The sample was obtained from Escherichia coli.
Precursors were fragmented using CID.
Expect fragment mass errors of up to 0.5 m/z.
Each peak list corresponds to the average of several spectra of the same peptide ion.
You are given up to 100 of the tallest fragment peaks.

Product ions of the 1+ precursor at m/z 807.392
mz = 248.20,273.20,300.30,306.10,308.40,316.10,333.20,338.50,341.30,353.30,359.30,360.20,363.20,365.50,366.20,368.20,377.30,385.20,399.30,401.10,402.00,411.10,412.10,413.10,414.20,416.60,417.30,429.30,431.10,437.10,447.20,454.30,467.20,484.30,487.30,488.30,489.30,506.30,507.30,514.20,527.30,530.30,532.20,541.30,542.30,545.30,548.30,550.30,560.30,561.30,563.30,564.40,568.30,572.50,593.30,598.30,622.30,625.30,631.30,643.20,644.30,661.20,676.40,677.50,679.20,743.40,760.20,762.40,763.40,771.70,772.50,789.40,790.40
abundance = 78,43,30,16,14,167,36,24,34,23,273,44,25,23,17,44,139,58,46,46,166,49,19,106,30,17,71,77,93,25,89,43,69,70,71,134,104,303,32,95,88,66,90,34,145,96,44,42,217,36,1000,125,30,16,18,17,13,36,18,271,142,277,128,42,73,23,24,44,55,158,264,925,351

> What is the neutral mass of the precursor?
In daltons, 806.385, from (m/z − 1.00728) × 1.

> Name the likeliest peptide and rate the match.
1. MIGEETK (prob. 0.99)

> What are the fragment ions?
y5 at 563.30; prec-H2O at 789.40; y4 at 506.30; b6 at 661.20; b5 at 560.30; b5-H2O at 542.30; y3 at 377.30; y4-H2O at 488.30; y6 at 676.40; y5 M+1 at 564.40; y5-H2O at 545.30; b4 at 431.10; a5 at 532.20; y6 M+1 at 677.50; b5 M+1 at 561.30; y4 M+1 at 507.30